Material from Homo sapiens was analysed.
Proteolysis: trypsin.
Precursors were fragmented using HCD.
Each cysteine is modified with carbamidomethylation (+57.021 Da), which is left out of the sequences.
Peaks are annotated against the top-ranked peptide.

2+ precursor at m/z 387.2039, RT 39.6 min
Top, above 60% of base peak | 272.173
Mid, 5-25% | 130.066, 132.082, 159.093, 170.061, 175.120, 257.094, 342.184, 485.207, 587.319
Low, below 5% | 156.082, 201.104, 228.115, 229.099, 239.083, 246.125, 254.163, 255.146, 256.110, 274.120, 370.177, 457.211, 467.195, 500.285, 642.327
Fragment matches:
ion	m/z
y1+	175.120
y2+	272.173
y4+	500.285
y5+	587.319
b2+	274.120
y2-H2O+	254.163
y2-NH3+	255.146
y3-NH3+	370.177
b2-H2O+	256.110
a2+	246.125
imm W	159.093
Possible identities:
1) WSIDPR: 80%
2) WSLDPR: 15%
Leucine and isoleucine cannot be told apart here.
Measured neutral mass: 772.393 Da